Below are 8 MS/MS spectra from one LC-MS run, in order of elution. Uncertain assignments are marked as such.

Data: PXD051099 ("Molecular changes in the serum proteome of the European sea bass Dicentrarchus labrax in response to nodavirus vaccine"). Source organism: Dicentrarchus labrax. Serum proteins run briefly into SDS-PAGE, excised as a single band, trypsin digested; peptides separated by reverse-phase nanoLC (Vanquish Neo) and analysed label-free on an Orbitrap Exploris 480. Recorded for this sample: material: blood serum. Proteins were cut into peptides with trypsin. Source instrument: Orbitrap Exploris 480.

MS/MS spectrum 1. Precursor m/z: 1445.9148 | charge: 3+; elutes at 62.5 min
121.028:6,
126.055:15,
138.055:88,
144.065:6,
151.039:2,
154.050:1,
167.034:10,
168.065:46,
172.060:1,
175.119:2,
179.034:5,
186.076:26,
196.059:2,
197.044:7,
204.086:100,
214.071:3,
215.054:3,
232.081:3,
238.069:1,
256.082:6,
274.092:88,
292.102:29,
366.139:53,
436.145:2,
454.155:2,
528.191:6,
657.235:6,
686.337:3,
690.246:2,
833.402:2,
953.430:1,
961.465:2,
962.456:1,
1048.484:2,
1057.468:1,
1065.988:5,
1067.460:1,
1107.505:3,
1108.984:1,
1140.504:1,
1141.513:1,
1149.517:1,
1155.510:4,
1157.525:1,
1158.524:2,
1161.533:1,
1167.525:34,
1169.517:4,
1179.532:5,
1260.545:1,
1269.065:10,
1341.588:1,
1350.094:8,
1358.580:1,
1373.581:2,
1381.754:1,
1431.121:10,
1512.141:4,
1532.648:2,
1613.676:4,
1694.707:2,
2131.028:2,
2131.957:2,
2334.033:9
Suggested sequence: AVEEKEFQSMPN(+2204.77)C(+57.02)TSAFR
Conf.: high
Modified residues: an N-glycan of composition HexNAc4Hex5NeuAc2 on N12 and carbamidomethylation on C13
Precursor mass error: -0.2 ppm
Backbone bonds with an ion: 6 of 17
Stretches of unproven order: A1-E6, P11-F17
Matched peaks:
121.028:6 "unassigned",
126.055:15 "unassigned",
138.055:88 "HexNAc fragment",
144.065:6 "HexNAc fragment",
151.039:2 "unassigned",
154.050:1 "unassigned",
167.034:10 "unassigned",
168.065:46 "HexNAc-2H2O",
172.060:1 "unassigned",
175.119:2 "y1",
179.034:5 "unassigned",
186.076:26 "HexNAc-H2O",
196.059:2 "unassigned",
197.044:7 "unassigned",
204.086:100 "HexNAc",
214.071:3 "unassigned",
215.054:3 "unassigned",
232.081:3 "unassigned",
238.069:1 "unassigned",
256.082:6 "unassigned",
274.092:88 "NeuAc-H2O",
292.102:29 "NeuAc",
366.139:53 "HexHexNAc",
436.145:2 "unassigned",
454.155:2 "unassigned",
528.191:6 "Hex2HexNAc",
657.235:6 "HexHexNAcNeuAc",
686.337:3 "b6",
690.246:2 "unassigned",
833.402:2 "b7",
953.430:1 "unassigned",
961.465:2 "b8",
962.456:1 "unassigned",
1048.484:2 "b9",
1057.468:1 "unassigned",
1065.988:5 "Y0(2+)",
1067.460:1 "unassigned",
1107.505:3 "unassigned",
1108.984:1 "unassigned",
1140.504:1 "unassigned",
1141.513:1 "unassigned",
1149.517:1 "unassigned",
1155.510:4 "unassigned",
1157.525:1 "unassigned",
1158.524:2 "unassigned",
1161.533:1 "b10-H2O",
1167.525:34 "Y1(2+)",
1169.517:4 "unassigned",
1179.532:5 "b10",
1260.545:1 "unassigned",
1269.065:10 "Y2(2+)",
1341.588:1 "unassigned",
1350.094:8 "Y3(2+)",
1358.580:1 "unassigned",
1373.581:2 "b12-NH3",
1381.754:1 "unassigned",
1431.121:10 "Y4(2+)",
1512.141:4 "Y5(2+)",
1532.648:2 "b13-H2O",
1613.676:4 "unassigned",
1694.707:2 "unassigned",
2131.028:2 "unassigned",
2131.957:2 "unassigned",
2334.033:9 "Y1"

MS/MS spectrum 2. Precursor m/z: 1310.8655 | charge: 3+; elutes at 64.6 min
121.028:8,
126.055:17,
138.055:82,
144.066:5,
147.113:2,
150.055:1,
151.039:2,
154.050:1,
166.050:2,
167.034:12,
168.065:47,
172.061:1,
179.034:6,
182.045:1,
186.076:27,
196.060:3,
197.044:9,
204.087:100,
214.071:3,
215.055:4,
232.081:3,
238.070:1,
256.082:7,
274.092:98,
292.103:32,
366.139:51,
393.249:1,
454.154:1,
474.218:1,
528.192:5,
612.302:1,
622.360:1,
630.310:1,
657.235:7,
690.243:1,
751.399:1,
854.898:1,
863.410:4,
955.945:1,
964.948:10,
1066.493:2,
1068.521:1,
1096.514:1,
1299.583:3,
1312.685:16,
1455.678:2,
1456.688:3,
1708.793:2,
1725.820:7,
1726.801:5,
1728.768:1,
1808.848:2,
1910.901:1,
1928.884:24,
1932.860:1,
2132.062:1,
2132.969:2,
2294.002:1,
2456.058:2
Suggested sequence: LSGTDGVC(+57.02)AN(+2204.77)ETQFVK
Conf.: high
Modified residues: carbamidomethylation on C8 and an N-glycan of composition HexNAc4Hex5NeuAc2 on N10
Precursor mass error: -0.4 ppm
Backbone bonds with an ion: 6 of 15
Stretches of unproven order: L1-D5, G6-V7, C8-N10, T12-Q13, F14-V15
Matched peaks:
121.028:8 "unassigned",
126.055:17 "unassigned",
138.055:82 "HexNAc fragment",
144.066:5 "HexNAc fragment",
147.113:2 "y1",
150.055:1 "unassigned",
151.039:2 "unassigned",
154.050:1 "unassigned",
166.050:2 "unassigned",
167.034:12 "unassigned",
168.065:47 "HexNAc-2H2O",
172.061:1 "unassigned",
179.034:6 "unassigned",
182.045:1 "unassigned",
186.076:27 "HexNAc-H2O",
196.060:3 "unassigned",
197.044:9 "unassigned",
204.087:100 "HexNAc",
214.071:3 "unassigned",
215.055:4 "unassigned",
232.081:3 "unassigned",
238.070:1 "unassigned",
256.082:7 "unassigned",
274.092:98 "NeuAc-H2O",
292.103:32 "NeuAc",
366.139:51 "HexHexNAc",
393.249:1 "y3",
454.154:1 "unassigned",
474.218:1 "b5",
528.192:5 "Hex2HexNAc",
612.302:1 "b7-H2O",
622.360:1 "y5",
630.310:1 "b7",
657.235:7 "HexHexNAcNeuAc",
690.243:1 "unassigned",
751.399:1 "y6",
854.898:1 "unassigned",
863.410:4 "Y0(2+)",
955.945:1 "unassigned",
964.948:10 "Y1(2+)",
1066.493:2 "Y2(2+)",
1068.521:1 "unassigned",
1096.514:1 "y9",
1299.583:3 "unassigned",
1312.685:16 "unassigned",
1455.678:2 "unassigned",
1456.688:3 "unassigned",
1708.793:2 "unassigned",
1725.820:7 "Y0",
1726.801:5 "unassigned",
1728.768:1 "unassigned",
1808.848:2 "unassigned",
1910.901:1 "unassigned",
1928.884:24 "Y1",
1932.860:1 "unassigned",
2132.062:1 "unassigned",
2132.969:2 "unassigned",
2294.002:1 "Y3",
2456.058:2 "Y4"

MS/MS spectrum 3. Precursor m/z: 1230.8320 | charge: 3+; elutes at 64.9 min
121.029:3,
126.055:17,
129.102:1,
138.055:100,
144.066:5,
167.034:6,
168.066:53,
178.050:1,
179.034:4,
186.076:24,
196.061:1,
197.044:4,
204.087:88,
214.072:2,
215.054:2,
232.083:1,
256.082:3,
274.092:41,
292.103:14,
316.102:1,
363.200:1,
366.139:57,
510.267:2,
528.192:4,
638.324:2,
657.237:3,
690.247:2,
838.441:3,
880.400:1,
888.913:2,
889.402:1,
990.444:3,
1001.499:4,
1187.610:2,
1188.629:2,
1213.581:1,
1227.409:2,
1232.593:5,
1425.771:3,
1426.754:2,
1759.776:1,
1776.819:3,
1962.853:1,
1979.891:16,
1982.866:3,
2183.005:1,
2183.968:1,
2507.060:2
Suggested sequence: SEN(+1913.68)GSDSVYSLQFTSR
Conf.: high
Modified residues: an N-glycan of composition HexNAc4Hex5NeuAc1 on N3
Precursor mass error: +0.2 ppm
Backbone bonds with an ion: 6 of 15
Species: Dicentrarchus labrax
Stretches of unproven order: S1-D6, S7-V8, S10-L11, T14-R16
Matched peaks:
121.029:3 "unassigned",
126.055:17 "unassigned",
129.102:1 "unassigned",
138.055:100 "HexNAc fragment",
144.066:5 "HexNAc fragment",
167.034:6 "unassigned",
168.066:53 "HexNAc-2H2O",
178.050:1 "unassigned",
179.034:4 "unassigned",
186.076:24 "HexNAc-H2O",
196.061:1 "unassigned",
197.044:4 "unassigned",
204.087:88 "HexNAc",
214.072:2 "unassigned",
215.054:2 "unassigned",
232.083:1 "unassigned",
256.082:3 "unassigned",
274.092:41 "NeuAc-H2O",
292.103:14 "NeuAc",
316.102:1 "unassigned",
363.200:1 "y3",
366.139:57 "HexHexNAc",
510.267:2 "y4",
528.192:4 "Hex2HexNAc",
638.324:2 "y5",
657.237:3 "HexHexNAcNeuAc",
690.247:2 "unassigned",
838.441:3 "y7",
880.400:1 "unassigned",
888.913:2 "Y0(2+)",
889.402:1 "unassigned",
990.444:3 "Y1(2+)",
1001.499:4 "y8",
1187.610:2 "y10",
1188.629:2 "unassigned",
1213.581:1 "unassigned",
1227.409:2 "unassigned",
1232.593:5 "unassigned",
1425.771:3 "unassigned",
1426.754:2 "unassigned",
1759.776:1 "unassigned",
1776.819:3 "Y0",
1962.853:1 "unassigned",
1979.891:16 "Y1",
1982.866:3 "unassigned",
2183.005:1 "unassigned",
2183.968:1 "unassigned",
2507.060:2 "Y4"

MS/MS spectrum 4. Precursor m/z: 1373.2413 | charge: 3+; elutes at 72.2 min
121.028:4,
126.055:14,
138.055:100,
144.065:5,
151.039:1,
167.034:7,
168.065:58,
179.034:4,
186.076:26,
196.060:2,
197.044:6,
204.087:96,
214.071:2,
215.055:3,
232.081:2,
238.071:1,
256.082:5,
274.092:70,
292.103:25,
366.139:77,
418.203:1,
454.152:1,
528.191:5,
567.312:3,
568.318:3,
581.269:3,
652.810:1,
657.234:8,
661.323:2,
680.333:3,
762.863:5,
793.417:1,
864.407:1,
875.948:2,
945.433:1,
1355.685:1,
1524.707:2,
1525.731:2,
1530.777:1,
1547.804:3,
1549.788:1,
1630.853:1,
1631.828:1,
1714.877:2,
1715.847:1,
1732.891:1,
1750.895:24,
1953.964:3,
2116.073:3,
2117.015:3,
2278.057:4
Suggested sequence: LLPDN(+2569.90)TTIVYNER
Conf.: high
Modified residues: an N-glycan of composition HexNAc5Hex6NeuAc2 on N5
Precursor mass error: -0.4 ppm
Backbone bonds with an ion: 5 of 12
Species: Dicentrarchus labrax
Stretches of unproven order: P3-T7, N11-R13
Matched peaks:
121.028:4 "unassigned",
126.055:14 "unassigned",
138.055:100 "HexNAc fragment",
144.065:5 "HexNAc fragment",
151.039:1 "unassigned",
167.034:7 "unassigned",
168.065:58 "HexNAc-2H2O",
179.034:4 "unassigned",
186.076:26 "HexNAc-H2O",
196.060:2 "unassigned",
197.044:6 "unassigned",
204.087:96 "HexNAc",
214.071:2 "unassigned",
215.055:3 "unassigned",
232.081:2 "unassigned",
238.071:1 "unassigned",
256.082:5 "unassigned",
274.092:70 "NeuAc-H2O",
292.103:25 "NeuAc",
366.139:77 "HexHexNAc",
418.203:1 "y3",
454.152:1 "unassigned",
528.191:5 "Hex2HexNAc",
567.312:3 "unassigned",
568.318:3 "unassigned",
581.269:3 "y4",
652.810:1 "y11-NH3(2+)",
657.234:8 "HexHexNAcNeuAc",
661.323:2 "y11(2+)",
680.333:3 "y5",
762.863:5 "unassigned",
793.417:1 "y6",
864.407:1 "unassigned",
875.948:2 "Y1(2+)",
945.433:1 "unassigned",
1355.685:1 "b12-H2O",
1524.707:2 "unassigned",
1525.731:2 "unassigned",
1530.777:1 "unassigned",
1547.804:3 "Y0",
1549.788:1 "unassigned",
1630.853:1 "unassigned",
1631.828:1 "unassigned",
1714.877:2 "unassigned",
1715.847:1 "unassigned",
1732.891:1 "unassigned",
1750.895:24 "Y1",
1953.964:3 "Y2",
2116.073:3 "unassigned",
2117.015:3 "unassigned",
2278.057:4 "Y4"

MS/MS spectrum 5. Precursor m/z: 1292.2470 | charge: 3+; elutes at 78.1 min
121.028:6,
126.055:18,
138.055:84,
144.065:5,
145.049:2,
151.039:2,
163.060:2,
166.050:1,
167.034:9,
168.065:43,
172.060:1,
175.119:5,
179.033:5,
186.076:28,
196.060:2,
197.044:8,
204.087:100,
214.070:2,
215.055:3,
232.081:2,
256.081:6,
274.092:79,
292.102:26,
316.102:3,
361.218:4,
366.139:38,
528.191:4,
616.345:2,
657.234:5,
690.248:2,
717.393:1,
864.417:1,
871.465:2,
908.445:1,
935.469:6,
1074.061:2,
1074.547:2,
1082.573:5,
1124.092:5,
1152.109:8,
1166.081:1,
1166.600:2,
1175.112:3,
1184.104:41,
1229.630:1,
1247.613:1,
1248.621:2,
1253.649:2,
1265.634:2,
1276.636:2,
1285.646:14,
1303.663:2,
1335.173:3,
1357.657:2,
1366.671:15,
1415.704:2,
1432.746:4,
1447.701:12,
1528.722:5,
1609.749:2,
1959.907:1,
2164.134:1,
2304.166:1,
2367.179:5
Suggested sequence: KTLSWTM(+15.99)APSALGVMN(+1710.60)VSVR
Conf.: high
Modified residues: oxidation on M7 and an N-glycan of composition HexNAc3Hex5NeuAc1 on N16
Precursor mass error: +0.9 ppm
Backbone bonds with an ion: 7 of 19
Stretches of unproven order: K1-W5, P9-L12, G13-V17, S18-V19
Matched peaks:
121.028:6 "unassigned",
126.055:18 "unassigned",
138.055:84 "HexNAc fragment",
144.065:5 "HexNAc fragment",
145.049:2 "unassigned",
151.039:2 "unassigned",
163.060:2 "unassigned",
166.050:1 "unassigned",
167.034:9 "unassigned",
168.065:43 "HexNAc-2H2O",
172.060:1 "unassigned",
175.119:5 "y1",
179.033:5 "unassigned",
186.076:28 "HexNAc-H2O",
196.060:2 "unassigned",
197.044:8 "unassigned",
204.087:100 "HexNAc",
214.070:2 "unassigned",
215.055:3 "unassigned",
232.081:2 "unassigned",
256.081:6 "unassigned",
274.092:79 "NeuAc-H2O",
292.102:26 "NeuAc",
316.102:3 "unassigned",
361.218:4 "y3",
366.139:38 "HexHexNAc",
528.191:4 "Hex2HexNAc",
616.345:2 "b5",
657.234:5 "HexHexNAcNeuAc",
690.248:2 "unassigned",
717.393:1 "b6",
864.417:1 "b7",
871.465:2 "b8-CH4SO",
908.445:1 "unassigned",
935.469:6 "b8",
1074.061:2 "unassigned",
1074.547:2 "unassigned",
1082.573:5 "Y0(2+)",
1124.092:5 "unassigned",
1152.109:8 "unassigned",
1166.081:1 "unassigned",
1166.600:2 "unassigned",
1175.112:3 "unassigned",
1184.104:41 "Y1(2+)",
1229.630:1 "unassigned",
1247.613:1 "unassigned",
1248.621:2 "unassigned",
1253.649:2 "unassigned",
1265.634:2 "unassigned",
1276.636:2 "unassigned",
1285.646:14 "b12-H2O",
1303.663:2 "b12",
1335.173:3 "unassigned",
1357.657:2 "unassigned",
1366.671:15 "Y3(2+)",
1415.704:2 "unassigned",
1432.746:4 "unassigned",
1447.701:12 "Y4(2+)",
1528.722:5 "Y5(2+)",
1609.749:2 "unassigned",
1959.907:1 "unassigned",
2164.134:1 "Y0",
2304.166:1 "unassigned",
2367.179:5 "Y1"

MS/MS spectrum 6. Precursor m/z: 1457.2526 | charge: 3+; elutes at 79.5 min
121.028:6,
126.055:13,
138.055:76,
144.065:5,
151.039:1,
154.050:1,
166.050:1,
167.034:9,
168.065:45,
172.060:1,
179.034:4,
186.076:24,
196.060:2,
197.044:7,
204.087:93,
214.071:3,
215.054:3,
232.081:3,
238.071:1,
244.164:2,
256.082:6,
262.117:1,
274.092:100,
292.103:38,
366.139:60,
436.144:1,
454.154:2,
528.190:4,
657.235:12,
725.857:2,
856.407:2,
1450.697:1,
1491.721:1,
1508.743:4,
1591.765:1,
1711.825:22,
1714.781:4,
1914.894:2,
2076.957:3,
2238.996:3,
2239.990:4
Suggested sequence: unknown

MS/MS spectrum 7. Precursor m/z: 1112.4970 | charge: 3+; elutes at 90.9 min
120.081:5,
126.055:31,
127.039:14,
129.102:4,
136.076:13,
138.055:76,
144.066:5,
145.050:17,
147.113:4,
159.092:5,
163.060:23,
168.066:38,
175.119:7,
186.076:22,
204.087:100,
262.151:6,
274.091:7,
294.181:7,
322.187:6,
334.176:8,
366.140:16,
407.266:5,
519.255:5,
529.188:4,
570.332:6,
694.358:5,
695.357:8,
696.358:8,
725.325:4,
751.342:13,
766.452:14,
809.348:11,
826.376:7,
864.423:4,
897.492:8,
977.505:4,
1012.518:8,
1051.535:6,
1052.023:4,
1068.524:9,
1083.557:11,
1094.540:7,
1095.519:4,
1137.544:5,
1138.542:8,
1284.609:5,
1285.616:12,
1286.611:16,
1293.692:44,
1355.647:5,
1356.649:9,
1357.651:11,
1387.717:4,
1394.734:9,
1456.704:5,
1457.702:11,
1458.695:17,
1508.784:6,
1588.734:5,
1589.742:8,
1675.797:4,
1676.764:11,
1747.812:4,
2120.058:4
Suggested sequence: unidentified

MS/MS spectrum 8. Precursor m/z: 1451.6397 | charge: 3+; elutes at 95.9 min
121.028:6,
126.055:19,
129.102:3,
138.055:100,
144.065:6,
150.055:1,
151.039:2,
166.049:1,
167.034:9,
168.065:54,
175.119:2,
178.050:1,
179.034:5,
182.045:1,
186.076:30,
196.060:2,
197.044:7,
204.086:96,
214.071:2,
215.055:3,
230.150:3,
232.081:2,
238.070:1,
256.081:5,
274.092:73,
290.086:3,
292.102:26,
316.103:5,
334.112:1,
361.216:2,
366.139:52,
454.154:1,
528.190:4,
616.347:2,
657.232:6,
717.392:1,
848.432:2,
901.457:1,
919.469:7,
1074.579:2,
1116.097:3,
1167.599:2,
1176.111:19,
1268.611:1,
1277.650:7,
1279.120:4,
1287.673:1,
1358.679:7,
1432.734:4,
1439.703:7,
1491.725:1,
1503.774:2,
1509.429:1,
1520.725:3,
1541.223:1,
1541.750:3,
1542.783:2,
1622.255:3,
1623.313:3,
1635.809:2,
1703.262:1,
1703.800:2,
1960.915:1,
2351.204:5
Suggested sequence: KTLSWTMAPSALGVMN(+2204.77)VSVR
Conf.: high
Modified residues: an N-glycan of composition HexNAc4Hex5NeuAc2 on N16
Precursor mass error: +0.4 ppm
Backbone bonds with an ion: 8 of 19
Stretches of unproven order: K1-T2, L3-W5, P9-L12, G13-V17, S18-V19
Matched peaks:
121.028:6 "unassigned",
126.055:19 "unassigned",
129.102:3 "unassigned",
138.055:100 "HexNAc fragment",
144.065:6 "HexNAc fragment",
150.055:1 "unassigned",
151.039:2 "unassigned",
166.049:1 "unassigned",
167.034:9 "unassigned",
168.065:54 "HexNAc-2H2O",
175.119:2 "y1",
178.050:1 "unassigned",
179.034:5 "unassigned",
182.045:1 "unassigned",
186.076:30 "HexNAc-H2O",
196.060:2 "unassigned",
197.044:7 "unassigned",
204.086:96 "HexNAc",
214.071:2 "unassigned",
215.055:3 "unassigned",
230.150:3 "b2",
232.081:2 "unassigned",
238.070:1 "unassigned",
256.081:5 "unassigned",
274.092:73 "NeuAc-H2O",
290.086:3 "unassigned",
292.102:26 "NeuAc",
316.103:5 "unassigned",
334.112:1 "unassigned",
361.216:2 "y3",
366.139:52 "HexHexNAc",
454.154:1 "unassigned",
528.190:4 "Hex2HexNAc",
616.347:2 "b5",
657.232:6 "HexHexNAcNeuAc",
717.392:1 "b6",
848.432:2 "b7",
901.457:1 "b8-H2O",
919.469:7 "b8",
1074.579:2 "unassigned",
1116.097:3 "unassigned",
1167.599:2 "unassigned",
1176.111:19 "Y1(2+)",
1268.611:1 "unassigned",
1277.650:7 "Y2(2+)",
1279.120:4 "unassigned",
1287.673:1 "b12",
1358.679:7 "Y3(2+)",
1432.734:4 "unassigned",
1439.703:7 "Y4(2+)",
1491.725:1 "unassigned",
1503.774:2 "unassigned",
1509.429:1 "unassigned",
1520.725:3 "Y5(2+)",
1541.223:1 "unassigned",
1541.750:3 "unassigned",
1542.783:2 "unassigned",
1622.255:3 "unassigned",
1623.313:3 "unassigned",
1635.809:2 "unassigned",
1703.262:1 "unassigned",
1703.800:2 "unassigned",
1960.915:1 "unassigned",
2351.204:5 "Y1"